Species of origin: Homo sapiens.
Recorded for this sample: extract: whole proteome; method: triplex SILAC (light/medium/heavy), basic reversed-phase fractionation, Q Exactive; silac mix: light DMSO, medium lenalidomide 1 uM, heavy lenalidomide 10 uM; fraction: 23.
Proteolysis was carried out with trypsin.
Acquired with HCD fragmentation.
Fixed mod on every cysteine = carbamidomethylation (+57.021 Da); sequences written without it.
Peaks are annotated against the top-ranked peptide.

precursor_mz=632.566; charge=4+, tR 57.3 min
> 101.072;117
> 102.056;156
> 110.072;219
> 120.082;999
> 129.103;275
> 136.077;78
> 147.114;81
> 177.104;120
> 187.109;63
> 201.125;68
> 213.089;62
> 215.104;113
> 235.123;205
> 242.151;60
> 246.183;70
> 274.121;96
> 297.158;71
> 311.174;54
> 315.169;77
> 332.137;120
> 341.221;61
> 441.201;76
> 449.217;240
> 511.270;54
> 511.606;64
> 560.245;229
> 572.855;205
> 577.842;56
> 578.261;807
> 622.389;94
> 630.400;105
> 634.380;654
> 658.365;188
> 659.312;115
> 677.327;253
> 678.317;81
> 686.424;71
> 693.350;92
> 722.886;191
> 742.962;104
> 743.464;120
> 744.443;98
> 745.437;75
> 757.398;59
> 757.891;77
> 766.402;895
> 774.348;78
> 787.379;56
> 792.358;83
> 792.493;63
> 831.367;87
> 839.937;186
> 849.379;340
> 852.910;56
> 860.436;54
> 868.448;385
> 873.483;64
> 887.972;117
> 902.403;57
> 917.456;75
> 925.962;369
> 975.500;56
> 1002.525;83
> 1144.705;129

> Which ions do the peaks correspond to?
147.114	y1
246.183	y2
630.400	y5
658.365	y10++
722.886	y11++
766.402	y12++
511.270	y12+++
839.937	y13++
868.448	y14++
925.962	y15++
975.500	y16++
235.123	b2
449.217	b4
578.261	b5
677.327	b6
792.358	b7
849.379	b8
129.103	y1-H2O
757.398	y12-H2O++
757.891	y12-NH3++
917.456	y15-NH3++
332.137	b3-H2O
560.245	b5-H2O
774.348	b7-H2O
831.367	b8-H2O
187.109	internal DV-CO
213.089	internal PD
215.104	internal DV
441.201	internal PDVE
101.072	immonium Q
102.056	immonium E
110.072	immonium H
120.082	immonium F
511.606	y12+++ isotope

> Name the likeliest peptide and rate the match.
{"HPDVEVDGFSELRWDDQQKVK": 0.99}

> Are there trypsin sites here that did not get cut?
2 found, after R13 and K19.

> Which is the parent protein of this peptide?
Poly [ADP-ribose] polymerase 1 (PARP1, P09874), residues 66 to 86.